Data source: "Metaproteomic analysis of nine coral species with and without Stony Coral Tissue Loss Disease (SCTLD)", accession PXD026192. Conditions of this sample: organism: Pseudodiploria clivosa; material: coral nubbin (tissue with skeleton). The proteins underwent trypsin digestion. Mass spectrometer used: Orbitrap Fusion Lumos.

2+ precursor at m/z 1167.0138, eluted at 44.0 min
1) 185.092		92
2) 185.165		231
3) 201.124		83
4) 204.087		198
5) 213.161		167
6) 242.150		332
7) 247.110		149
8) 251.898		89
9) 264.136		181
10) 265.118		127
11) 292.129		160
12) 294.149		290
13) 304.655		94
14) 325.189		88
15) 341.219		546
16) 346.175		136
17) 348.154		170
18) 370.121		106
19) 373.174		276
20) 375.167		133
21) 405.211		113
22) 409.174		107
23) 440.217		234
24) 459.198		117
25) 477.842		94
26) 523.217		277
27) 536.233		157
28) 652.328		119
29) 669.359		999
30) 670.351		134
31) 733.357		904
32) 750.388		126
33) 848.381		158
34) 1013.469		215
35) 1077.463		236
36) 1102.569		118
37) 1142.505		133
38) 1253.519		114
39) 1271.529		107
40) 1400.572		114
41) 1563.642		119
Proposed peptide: VLQYTTYEEEGGDDPLNDM(ox)K 90%
Chemical formula: C99H149N23O40S | Theoretical neutral mass: 2332.0053 Da | Backbone bonds with an ion: 8 of 19 | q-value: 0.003 | Neutral mass: 2332.013 Da | Order not fixed by the main ion series: V1-L2, Y4-E10, G11-D13, P15-L16, M19-K20
Explained peaks: 185.17: a2, 213.16: b2, 294.15: y2, 325.19: PLN internal, 341.22: b3, 405.21: LQY internal, 409.17: y3, 440.22: DPLN internal, 523.22: y4, 669.36: y6-CH4SO, 733.36: y6, 848.38: y7, 1077.46: y10, 1142.51: y11-CH4SO, 1563.64: y14-CH4SO